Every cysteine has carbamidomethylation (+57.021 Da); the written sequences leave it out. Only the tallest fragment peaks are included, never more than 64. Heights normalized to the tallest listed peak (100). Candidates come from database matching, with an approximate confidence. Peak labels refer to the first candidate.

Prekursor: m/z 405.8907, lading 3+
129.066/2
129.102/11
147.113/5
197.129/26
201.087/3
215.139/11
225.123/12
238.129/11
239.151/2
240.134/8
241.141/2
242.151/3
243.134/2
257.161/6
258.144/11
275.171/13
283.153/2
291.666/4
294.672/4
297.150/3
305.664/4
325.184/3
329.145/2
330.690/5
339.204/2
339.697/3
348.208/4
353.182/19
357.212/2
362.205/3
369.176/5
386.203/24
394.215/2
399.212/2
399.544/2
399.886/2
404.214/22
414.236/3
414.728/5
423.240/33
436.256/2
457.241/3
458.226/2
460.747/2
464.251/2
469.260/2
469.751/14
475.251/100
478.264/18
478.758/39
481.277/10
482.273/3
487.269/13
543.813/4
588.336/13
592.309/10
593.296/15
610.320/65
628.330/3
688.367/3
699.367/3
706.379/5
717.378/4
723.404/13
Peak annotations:
  147.113 y1+
  275.171 y2+
  404.214 y3+
  475.251 y4+
  238.129 y4++
  588.336 y5+
  294.672 y5++
  717.378 y6+
  423.240 y7++
  487.269 y8++
  325.184 y8+++
  543.813 y9++
  243.134 b2+
  628.330 b5+
  129.102 y1-H2O+
  257.161 y2-H2O+
  258.144 y2-NH3+
  386.203 y3-H2O+
  457.241 y4-H2O+
  458.226 y4-NH3+
  699.367 y6-H2O+
  414.236 y7-H2O++
  414.728 y7-NH3++
  478.264 y8-H2O++
  478.758 y8-NH3++
  225.123 b2-H2O+
  353.182 b3-H2O+
  481.277 b4-H2O+
  241.141 b4-H2O++
  610.320 b5-H2O+
  305.664 b5-H2O++
  723.404 b6-H2O+
  362.205 b6-H2O++
  215.139 a2+
  399.886 precursor-H2O+++
  201.087 int(AE)
  242.151 int(LQ)
  329.145 int(AEQ)
Sequence: ELQKELAEQK
Confidence: 99%
Close rivals: -
PTMs: none
Chemical formula: C52H90N14O19
Explained intensity: 80%

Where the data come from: Recorded for this sample: run type: standard. Fragmented using HCD. Source: synthetic peptides.